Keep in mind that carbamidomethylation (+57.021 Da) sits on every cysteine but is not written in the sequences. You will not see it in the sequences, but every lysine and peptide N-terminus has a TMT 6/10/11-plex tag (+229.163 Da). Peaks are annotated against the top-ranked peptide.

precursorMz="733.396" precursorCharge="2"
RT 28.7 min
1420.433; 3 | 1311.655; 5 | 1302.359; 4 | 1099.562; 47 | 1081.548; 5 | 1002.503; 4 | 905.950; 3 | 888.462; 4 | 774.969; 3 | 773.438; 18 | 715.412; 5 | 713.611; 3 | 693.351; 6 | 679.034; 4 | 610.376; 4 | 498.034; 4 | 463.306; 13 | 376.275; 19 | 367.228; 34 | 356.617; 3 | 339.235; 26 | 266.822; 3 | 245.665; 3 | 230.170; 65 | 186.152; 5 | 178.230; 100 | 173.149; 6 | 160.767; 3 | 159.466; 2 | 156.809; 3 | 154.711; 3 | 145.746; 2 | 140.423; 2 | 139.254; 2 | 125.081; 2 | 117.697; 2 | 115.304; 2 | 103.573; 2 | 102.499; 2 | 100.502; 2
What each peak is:
  230.17 cleaved tag
  1099.56 y7+
  367.23 b1+
  339.24 a1+
  376.28 y1+
  773.44 y4+
  463.31 y2+
  693.35 b4+
  1081.55 y7-H2O+
  888.46 y5+
  610.38 y3+
  1002.50 y6+
Candidate sequences:
1. HPNDYFSK, near certain
Mods: only the fixed ones
Elemental formula: C62[13C]8H102N14[15N]2O18
Theoretical neutral mass: 1464.7767 Da
Intensity explained: 57%
Bond coverage: 7 of 7
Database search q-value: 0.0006
Organism: Rattus norvegicus
Precursor neutral mass: 1464.777 Da
Order not fixed by the main ion series: none

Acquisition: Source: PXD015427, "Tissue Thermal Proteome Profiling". The sample comes from Rattus norvegicus. Digested with trypsin. For these measurements the instrument was Q Exactive and fragmentation was done by HCD.